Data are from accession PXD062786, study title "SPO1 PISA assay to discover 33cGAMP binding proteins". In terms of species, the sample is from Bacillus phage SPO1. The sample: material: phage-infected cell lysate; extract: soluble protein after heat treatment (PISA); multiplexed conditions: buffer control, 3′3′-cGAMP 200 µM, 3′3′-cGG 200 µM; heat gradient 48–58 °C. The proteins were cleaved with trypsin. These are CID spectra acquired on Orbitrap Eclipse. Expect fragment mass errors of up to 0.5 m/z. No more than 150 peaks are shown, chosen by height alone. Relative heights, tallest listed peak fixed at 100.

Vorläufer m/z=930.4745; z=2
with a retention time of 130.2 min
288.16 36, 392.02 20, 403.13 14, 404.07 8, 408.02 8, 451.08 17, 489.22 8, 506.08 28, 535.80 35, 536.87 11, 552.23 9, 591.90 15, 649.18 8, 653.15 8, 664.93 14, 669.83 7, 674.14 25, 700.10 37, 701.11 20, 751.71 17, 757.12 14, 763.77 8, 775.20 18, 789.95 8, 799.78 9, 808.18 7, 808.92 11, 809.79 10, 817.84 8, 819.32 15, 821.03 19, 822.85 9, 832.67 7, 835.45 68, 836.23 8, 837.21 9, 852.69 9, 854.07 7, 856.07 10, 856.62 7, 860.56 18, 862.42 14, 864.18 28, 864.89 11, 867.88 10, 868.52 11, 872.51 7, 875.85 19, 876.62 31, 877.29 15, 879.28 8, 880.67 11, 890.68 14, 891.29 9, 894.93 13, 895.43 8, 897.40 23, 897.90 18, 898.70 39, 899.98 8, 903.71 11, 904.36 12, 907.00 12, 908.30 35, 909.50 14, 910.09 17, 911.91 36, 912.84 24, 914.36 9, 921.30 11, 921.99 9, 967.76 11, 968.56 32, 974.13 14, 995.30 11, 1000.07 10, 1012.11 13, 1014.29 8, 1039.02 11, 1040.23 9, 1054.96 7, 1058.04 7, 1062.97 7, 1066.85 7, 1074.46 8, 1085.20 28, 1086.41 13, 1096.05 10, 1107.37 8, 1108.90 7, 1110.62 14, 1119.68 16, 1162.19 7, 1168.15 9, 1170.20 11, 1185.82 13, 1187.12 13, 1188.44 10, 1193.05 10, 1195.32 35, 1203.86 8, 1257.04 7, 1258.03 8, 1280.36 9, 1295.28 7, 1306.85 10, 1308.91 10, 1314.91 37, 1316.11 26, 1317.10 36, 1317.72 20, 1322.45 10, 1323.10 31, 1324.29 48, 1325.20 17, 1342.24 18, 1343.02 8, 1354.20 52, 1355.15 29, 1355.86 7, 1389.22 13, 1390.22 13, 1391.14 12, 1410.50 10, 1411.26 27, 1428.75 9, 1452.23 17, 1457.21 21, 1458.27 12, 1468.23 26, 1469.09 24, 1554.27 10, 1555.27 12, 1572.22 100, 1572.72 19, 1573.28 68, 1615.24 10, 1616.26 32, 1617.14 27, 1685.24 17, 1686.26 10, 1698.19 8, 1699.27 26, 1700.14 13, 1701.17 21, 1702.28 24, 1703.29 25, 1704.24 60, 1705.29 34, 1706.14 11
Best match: [TMTpro]-SNPATYTGVFDDIR (near certain)
Modified residues: a TMTpro tag on the N-terminus | Elemental formula: C76[13C]7H127N19[15N]2O27 | Calculated mass: 1858.9386 Da | Error: -2.2 ppm | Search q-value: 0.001 | Neutral mass: 1858.934 Da
Peak identities:
1354.20 → y(12)+
288.16 → y(2)+
1195.32 → b(9)+
1355.15 → y(12)+ isotope
1085.20 → y(9)+
506.08 → b(2)+
674.14 → b(4)+
392.02 → b(1)+
1572.72 → b(12)+
821.03 → y(7)+
775.20 → b(5)+
403.13 → y(3)+
757.12 → b(5)-H2O+
664.93 → y(5)+
489.22 → b(2)-NH3+